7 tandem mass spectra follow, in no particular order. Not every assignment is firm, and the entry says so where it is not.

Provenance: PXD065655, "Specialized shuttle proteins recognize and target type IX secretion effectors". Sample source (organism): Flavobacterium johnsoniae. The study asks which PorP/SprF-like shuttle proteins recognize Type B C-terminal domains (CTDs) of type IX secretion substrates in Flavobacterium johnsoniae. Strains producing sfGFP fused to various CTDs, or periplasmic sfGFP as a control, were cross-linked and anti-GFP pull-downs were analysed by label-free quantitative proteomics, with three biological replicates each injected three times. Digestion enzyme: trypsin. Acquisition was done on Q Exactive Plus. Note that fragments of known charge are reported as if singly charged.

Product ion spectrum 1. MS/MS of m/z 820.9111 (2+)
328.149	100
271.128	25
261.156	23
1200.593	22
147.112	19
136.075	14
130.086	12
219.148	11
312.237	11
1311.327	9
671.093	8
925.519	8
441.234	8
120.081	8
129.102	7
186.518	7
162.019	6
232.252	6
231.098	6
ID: [Formyl]-ELGITETQGFYINK 0.40
Interpreted peaks:
* 120.081 = imm. F
* 129.102 = y1-H2O
* 130.086 = y1-NH3
* 136.075 = imm. Y
* 147.112 = y1
* 231.098 = internal TE
* 261.156 = y2
* 271.128 = b2
* 328.149 = b3
* 441.234 = b4
* 1200.593 = y10

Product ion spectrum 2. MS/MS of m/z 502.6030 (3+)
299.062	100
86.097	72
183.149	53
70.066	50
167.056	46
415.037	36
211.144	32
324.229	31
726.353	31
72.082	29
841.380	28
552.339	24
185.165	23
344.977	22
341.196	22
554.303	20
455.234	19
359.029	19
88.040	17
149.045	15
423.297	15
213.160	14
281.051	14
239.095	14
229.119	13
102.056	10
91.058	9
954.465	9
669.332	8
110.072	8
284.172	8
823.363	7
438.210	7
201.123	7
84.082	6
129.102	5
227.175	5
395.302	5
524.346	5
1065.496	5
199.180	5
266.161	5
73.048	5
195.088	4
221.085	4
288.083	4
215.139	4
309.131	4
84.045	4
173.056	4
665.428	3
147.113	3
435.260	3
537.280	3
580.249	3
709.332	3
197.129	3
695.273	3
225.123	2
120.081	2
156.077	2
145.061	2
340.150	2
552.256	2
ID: PILVELDGDVNGHK 0.99
Formula: C66H108N18O22 | Source protein: Green fluorescent protein (GFP, P42212) | Protein's organism: Aequorea victoria
Interpreted peaks:
* 70.066 = imm. P
* 72.082 = imm. V
* 84.045 = imm. E-H2O
* 84.082 = imm. K-NH3
* 86.097 = imm. L/I
* 88.040 = imm. D
* 102.056 = imm. E
* 110.072 = imm. H
* 129.102 = y1-H2O
* 145.061 = internal DG-CO
* 147.113 = y1
* 173.056 = internal DG
* 183.149 = a2
* 185.165 = internal LV-CO
* 195.088 = internal GH
* 199.180 = internal IL-CO
* 201.123 = internal VE-CO
* 211.144 = b2
* 213.160 = internal LV
* 227.175 = internal IL
* 229.119 = internal VE
* 266.161 = y2-H2O
* 284.172 = y2
* 288.083 = internal DGD
* 309.131 = internal NGH
* 324.229 = b3
* 341.196 = y3
* 395.302 = a4
* 423.297 = b4
* 438.210 = y4-NH3
* 455.234 = y4
* 524.346 = a5
* 537.280 = y5-NH3
* 552.339 = b5
* 554.303 = y5
* 665.428 = b6
* 669.332 = y6
* 709.332 = y7-NH3
* 726.353 = y7
* 823.363 = y8-H2O
* 841.380 = y8
* 954.465 = y9
* 1065.496 = y10-H2O

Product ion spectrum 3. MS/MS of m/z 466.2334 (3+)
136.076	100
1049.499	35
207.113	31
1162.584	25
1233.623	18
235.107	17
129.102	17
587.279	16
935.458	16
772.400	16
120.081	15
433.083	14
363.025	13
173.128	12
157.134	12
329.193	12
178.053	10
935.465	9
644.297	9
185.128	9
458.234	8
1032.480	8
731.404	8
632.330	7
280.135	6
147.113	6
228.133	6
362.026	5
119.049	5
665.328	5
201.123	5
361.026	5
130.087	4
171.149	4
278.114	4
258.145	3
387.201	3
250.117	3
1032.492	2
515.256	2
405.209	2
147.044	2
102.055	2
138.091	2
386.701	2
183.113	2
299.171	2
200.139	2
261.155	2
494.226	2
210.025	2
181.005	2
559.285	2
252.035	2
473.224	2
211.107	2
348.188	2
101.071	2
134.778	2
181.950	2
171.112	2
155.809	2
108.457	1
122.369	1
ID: YALNYKE[Carbamidomethyl]EGPR 0.35; else YALNYK[Carbamidomethyl]EEGPR 0.25; else YALNYKEE[Carbamidomethyl]GPR 0.15
The site of the modification is ambiguous.
Interpreted peaks (top candidate):
* 102.055 = imm. E
* 136.076 = imm. Y
* 157.134 = internal AL-CO
* 185.128 = internal AL
* 200.139 = internal LN-CO
* 207.113 = a2
* 228.133 = internal LN
* 235.107 = b2
* 250.117 = internal NY-CO
* 278.114 = internal NY
* 299.171 = internal ALN
* 329.193 = y3
* 348.188 = b3
* 386.701 = y6^2
* 458.234 = y4
* 644.297 = y5
* 772.400 = y6
* 935.458 = y7
* 1032.480 = y8-NH3
* 1049.499 = y8
* 1162.584 = y9
* 1233.623 = y10

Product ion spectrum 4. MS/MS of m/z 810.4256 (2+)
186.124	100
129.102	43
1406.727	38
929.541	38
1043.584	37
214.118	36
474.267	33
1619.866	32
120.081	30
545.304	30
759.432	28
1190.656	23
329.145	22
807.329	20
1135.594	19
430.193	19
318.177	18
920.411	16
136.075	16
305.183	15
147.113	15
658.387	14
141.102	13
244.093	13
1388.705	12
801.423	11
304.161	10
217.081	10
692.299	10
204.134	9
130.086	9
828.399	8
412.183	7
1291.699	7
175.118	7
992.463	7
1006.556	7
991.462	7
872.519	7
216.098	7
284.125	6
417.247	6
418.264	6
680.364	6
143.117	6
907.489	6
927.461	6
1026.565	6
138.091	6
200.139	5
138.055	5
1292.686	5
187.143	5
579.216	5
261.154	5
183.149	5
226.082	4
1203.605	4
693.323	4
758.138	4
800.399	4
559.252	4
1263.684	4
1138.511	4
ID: [Carbamidomethyl]-GVDTFNGLTLAGVGNK 0.60
Interpreted peaks:
* 120.081 = imm. F
* 129.102 = y1-H2O
* 130.086 = y1-NH3
* 147.113 = y1
* 186.124 = a2
* 214.118 = b2
* 217.081 = internal DT
* 261.154 = y2
* 318.177 = y3
* 329.145 = b3
* 412.183 = b4-H2O
* 417.247 = y4
* 430.193 = b4
* 474.267 = y5
* 545.304 = y6
* 559.252 = b5-H2O
* 658.387 = y7
* 759.432 = y8
* 801.423 = p-H2O^2
* 872.519 = y9
* 929.541 = y10
* 1026.565 = y11-NH3
* 1043.584 = y11
* 1190.656 = y12
* 1203.605 = b12
* 1291.699 = y13
* 1388.705 = y14-H2O
* 1406.727 = y14

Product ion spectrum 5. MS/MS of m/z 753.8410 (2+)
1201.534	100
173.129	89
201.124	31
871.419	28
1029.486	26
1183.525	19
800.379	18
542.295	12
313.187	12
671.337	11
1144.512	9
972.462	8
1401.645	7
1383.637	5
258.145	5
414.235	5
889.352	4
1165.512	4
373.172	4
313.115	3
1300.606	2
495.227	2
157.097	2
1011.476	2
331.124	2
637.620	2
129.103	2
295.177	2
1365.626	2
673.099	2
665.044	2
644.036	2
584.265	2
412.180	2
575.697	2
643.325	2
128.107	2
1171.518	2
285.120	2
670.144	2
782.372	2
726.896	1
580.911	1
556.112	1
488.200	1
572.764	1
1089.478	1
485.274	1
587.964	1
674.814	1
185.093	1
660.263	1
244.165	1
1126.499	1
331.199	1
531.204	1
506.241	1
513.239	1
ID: TVGDGTAE[Carbamidomethyl]EGAMSPK 0.15; else TVGDGTAEE[Carbamidomethyl]GAMSPK 0.15; else TVGDGTAEEGAM[Carbamidomethyl]SPK 0.10
The site of the modification is ambiguous.
Interpreted peaks (top candidate):
* 129.103 = y1-H2O
* 173.129 = a2
* 201.124 = b2
* 244.165 = y2
* 258.145 = b3
* 313.187 = y3-H2O
* 331.124 = internal GDGT
* 331.199 = y3
* 373.172 = b4
* 412.180 = b5-H2O
* 488.200 = internal TAE[Carbamidomethyl]E
* 584.265 = b7-H2O

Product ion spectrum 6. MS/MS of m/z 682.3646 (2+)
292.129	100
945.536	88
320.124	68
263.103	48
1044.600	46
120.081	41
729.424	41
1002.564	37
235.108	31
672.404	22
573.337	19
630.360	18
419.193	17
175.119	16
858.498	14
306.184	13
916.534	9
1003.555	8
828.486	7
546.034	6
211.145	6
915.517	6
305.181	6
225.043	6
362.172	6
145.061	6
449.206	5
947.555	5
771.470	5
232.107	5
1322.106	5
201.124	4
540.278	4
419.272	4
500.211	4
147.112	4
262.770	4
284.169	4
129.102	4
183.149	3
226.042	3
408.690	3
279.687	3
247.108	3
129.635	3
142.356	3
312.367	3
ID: D[Carbamidomethyl]FVSSVVGEIVR 0.45; else [Carbamidomethyl]-DFVSSVVGEIVR 0.15; else DFVSSVVGE[Carbamidomethyl]IVR 0.10
The site of the modification is ambiguous.
Interpreted peaks (top candidate):
* 120.081 = imm. F
* 145.061 = a1
* 175.119 = y1
* 292.129 = a2
* 320.124 = b2
* 419.193 = b3
* 573.337 = y5
* 672.404 = y6
* 771.470 = y7
* 858.498 = y8
* 945.536 = y9
* 1044.600 = y10

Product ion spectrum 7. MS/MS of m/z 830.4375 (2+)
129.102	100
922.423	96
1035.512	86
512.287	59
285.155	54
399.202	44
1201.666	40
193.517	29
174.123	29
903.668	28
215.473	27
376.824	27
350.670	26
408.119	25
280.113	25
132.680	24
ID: [Carbamidomethyl]-VQNLLIGEAFDDLR 0.40
Interpreted peaks:
* 129.102 = a1
* 285.155 = b2
* 399.202 = b3
* 512.287 = b4
* 922.423 = y8
* 1035.512 = y9